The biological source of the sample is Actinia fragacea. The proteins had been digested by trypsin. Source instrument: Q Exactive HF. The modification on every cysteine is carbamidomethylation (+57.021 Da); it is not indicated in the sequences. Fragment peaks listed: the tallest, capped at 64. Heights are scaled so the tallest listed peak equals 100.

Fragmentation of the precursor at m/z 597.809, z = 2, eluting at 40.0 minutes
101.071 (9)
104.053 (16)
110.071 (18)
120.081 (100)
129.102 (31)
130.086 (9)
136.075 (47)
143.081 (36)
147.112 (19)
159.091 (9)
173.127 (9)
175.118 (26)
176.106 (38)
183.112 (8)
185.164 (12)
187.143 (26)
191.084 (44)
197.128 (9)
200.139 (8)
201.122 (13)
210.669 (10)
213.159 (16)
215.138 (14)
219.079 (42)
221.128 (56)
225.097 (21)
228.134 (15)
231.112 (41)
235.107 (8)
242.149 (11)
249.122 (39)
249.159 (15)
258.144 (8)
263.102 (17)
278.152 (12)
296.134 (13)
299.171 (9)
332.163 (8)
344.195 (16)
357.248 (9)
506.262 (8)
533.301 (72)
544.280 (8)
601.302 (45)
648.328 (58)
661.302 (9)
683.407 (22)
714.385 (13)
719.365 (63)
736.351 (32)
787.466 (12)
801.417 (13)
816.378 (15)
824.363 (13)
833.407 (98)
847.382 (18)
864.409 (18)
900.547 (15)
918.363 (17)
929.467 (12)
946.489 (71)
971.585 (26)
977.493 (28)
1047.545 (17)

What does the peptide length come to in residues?
11 residues.

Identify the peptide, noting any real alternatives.
- FTLNADGTSLR: 99%

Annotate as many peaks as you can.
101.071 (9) n/a
104.053 (16) n/a
110.071 (18) n/a
120.081 (100) imm. F
129.102 (31) n/a
130.086 (9) n/a
136.075 (47) n/a
143.081 (36) n/a
147.112 (19) n/a
159.091 (9) n/a
173.127 (9) SL-CO internal
175.118 (26) y1
176.106 (38) n/a
183.112 (8) SL-H2O internal
185.164 (12) n/a
187.143 (26) TL-CO internal
191.084 (44) n/a
197.128 (9) TL-H2O internal
200.139 (8) LN-CO internal
201.122 (13) SL internal
210.669 (10) n/a
213.159 (16) n/a
215.138 (14) TL internal
219.079 (42) n/a
221.128 (56) a2
225.097 (21) n/a
228.134 (15) LN internal
231.112 (41) b2-H2O
235.107 (8) n/a
242.149 (11) n/a
249.122 (39) b2
249.159 (15) n/a
258.144 (8) n/a
263.102 (17) n/a
278.152 (12) n/a
296.134 (13) n/a
299.171 (9) LNA internal
332.163 (8) n/a
344.195 (16) b3-H2O
357.248 (9) n/a
506.262 (8) n/a
533.301 (72) y5
544.280 (8) n/a
601.302 (45) n/a
648.328 (58) y6
661.302 (9) n/a
683.407 (22) n/a
714.385 (13) n/a
719.365 (63) y7
736.351 (32) n/a
787.466 (12) n/a
801.417 (13) n/a
816.378 (15) y8-NH3
824.363 (13) n/a
833.407 (98) y8
847.382 (18) n/a
864.409 (18) n/a
900.547 (15) n/a
918.363 (17) n/a
929.467 (12) y9-NH3
946.489 (71) y9
971.585 (26) n/a
977.493 (28) n/a
1047.545 (17) y10

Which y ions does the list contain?
y1, y5, y6, y7, y8, y9 and y10.

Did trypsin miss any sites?
There are none.